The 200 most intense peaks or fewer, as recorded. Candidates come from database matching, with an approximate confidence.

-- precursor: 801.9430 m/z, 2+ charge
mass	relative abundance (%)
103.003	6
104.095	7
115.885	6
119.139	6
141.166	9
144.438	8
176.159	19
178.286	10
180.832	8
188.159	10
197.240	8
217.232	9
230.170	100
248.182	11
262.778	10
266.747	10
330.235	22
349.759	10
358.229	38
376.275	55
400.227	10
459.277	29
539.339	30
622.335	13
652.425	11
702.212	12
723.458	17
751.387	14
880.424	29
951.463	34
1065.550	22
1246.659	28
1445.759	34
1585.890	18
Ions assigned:
376.275: y1
539.339: y2
652.425: y3
723.458: y4
358.229: b1
459.277: b2
622.335: b3
751.387: b4
880.424: b5
951.463: b6
330.235: a1
230.170: intact tag
Sequence: [TMT6plex]-QTYEEALYK[TMT6plex]
Certainty: 0.99
Alternative assignments: none in contention
Modifications: a TMT 6/10/11-plex tag on the N-terminus and a TMT 6/10/11-plex tag on K9
Error: +0.5 ppm
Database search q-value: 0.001
Taxon: Canis lupus
Neutral mass: 1601.871 Da
Stretches of unproven order: none

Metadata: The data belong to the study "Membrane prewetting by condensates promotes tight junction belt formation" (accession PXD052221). Origin (species): Canis lupus familiaris. Time-resolved APEX2 proximity proteomics of ZO-1 in MDCK-II cells after a calcium switch, to follow how tight junction composition changes during belt assembly. Samples are compared with the calcium-depleted state (time zero) using TMT10plex labelling. Experimental condition: strain: MDCK-II. Peptides were generated by digestion with trypsin. Instrument of acquisition: Orbitrap Fusion Lumos.